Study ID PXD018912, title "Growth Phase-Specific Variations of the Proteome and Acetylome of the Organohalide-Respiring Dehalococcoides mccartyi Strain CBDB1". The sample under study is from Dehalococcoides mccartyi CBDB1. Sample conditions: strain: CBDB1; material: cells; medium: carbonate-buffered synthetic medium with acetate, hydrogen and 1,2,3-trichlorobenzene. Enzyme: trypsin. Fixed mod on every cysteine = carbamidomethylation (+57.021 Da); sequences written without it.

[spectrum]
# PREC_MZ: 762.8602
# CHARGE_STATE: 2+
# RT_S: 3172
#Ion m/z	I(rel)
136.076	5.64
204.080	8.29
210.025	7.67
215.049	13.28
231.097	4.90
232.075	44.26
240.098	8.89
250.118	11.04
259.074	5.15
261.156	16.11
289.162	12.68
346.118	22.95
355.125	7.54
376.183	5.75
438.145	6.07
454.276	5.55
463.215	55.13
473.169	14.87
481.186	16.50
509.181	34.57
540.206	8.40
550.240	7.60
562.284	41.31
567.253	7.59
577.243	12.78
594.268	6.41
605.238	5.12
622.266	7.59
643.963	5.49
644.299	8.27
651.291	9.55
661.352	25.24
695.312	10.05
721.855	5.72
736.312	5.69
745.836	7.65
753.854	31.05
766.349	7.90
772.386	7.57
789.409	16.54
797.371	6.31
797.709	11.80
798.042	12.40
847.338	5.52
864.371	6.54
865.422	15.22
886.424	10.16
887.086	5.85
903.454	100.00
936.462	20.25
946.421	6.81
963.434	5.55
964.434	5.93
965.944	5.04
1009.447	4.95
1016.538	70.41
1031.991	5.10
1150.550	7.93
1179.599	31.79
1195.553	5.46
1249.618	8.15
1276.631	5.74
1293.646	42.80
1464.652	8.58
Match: ACNYINQVVSDGGK
Estimated probability: 0.99
Next best: none
Molecular formula: C63H101N19O23S
Explained intensity: 67%
Cleavages seen: 10 of 13
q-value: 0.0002
Source protein: Small ribosomal subunit protein uS2 (rpsB, Q3ZZC1)
Taxon: Dehalococcoides mccartyi
Observed mass: 1523.706 Da
Stretches of unproven order: A1-C2, G12-K14
Peak assignments: 261.16 (y3 +GGK) | 376.18 (y4 +D) | 463.22 (y5 +S) | 562.28 (y6 +V) | 661.35 (y7 +V) | 789.41 (y8 +Q) | 903.45 (y9 +N) | 1016.54 (y10 +I) | 1179.60 (y11 +Y) | 1293.65 (y12 +N) | 232.08 (b2 +AC) | 346.12 (b3 +N) | 509.18 (b4 +Y) | 622.27 (b5 +I) | 736.31 (b6 +N) | 864.37 (b7 +Q) | 963.43 (b8 +V) | 772.39 (y8-17) | 886.42 (y9-17) | 605.24 (b5-17) | 847.34 (b7-17) | 204.08 (a2) | 481.19 (a4) | 594.27 (a5) | 753.85 (prec-18^2+) | 438.15 (internal CNY) | 136.08 (imm. Y) | 964.43 (b8 isotope)
Probable co-eluting peptide: QM[Oxidation]VDVATLTGACSR [z=2] - 550.24 (y5) | 651.29 (y6) | 865.42 (y8) | 936.46 (y9) | 1150.55 (y11) | 1249.62 (y12)